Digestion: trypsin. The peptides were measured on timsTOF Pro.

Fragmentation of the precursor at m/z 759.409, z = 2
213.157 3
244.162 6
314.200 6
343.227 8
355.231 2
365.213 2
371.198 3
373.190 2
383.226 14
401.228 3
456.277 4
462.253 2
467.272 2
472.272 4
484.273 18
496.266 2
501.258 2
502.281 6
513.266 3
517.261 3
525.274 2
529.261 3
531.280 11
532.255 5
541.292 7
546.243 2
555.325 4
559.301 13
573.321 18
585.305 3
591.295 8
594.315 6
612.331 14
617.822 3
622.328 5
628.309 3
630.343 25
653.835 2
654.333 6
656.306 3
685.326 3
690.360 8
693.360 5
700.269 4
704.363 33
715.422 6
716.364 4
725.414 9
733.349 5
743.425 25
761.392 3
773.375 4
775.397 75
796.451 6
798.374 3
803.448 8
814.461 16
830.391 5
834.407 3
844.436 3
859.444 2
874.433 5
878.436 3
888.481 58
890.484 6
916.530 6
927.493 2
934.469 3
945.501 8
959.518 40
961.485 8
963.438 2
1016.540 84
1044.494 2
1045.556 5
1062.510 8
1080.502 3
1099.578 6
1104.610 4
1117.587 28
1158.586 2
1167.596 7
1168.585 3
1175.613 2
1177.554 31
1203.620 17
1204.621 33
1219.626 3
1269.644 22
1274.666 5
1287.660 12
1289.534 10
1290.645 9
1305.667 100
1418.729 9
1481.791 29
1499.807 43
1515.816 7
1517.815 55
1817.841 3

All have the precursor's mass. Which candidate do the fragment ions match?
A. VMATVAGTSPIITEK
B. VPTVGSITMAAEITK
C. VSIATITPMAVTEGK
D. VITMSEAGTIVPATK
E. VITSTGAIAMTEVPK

E

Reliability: very strong, 99%
Assigned peaks: [(244.16, "y2"), (343.23, "y3"), (472.27, "y4"), (573.32, "y5"), (704.36, "y6"), (775.40, "y7"), (888.48, "y8"), (959.52, "y9"), (1016.54, "y10"), (1117.59, "y11"), (1204.62, "y12"), (1305.67, "y13"), (213.16, "b2"), (502.28, "b5"), (559.30, "b6"), (630.34, "b7"), (743.43, "b8"), (814.46, "b9"), (945.50, "b10"), (1274.67, "b13"), (1099.58, "y11-H2O"), (1287.66, "y13-H2O"), (383.23, "b4-H2O"), (484.27, "b5-H2O"), (541.29, "b6-H2O"), (612.33, "b7-H2O"), (725.41, "b8-H2O"), (796.45, "b9-H2O"), (927.49, "b10-H2O"), (1517.82, "precursor")]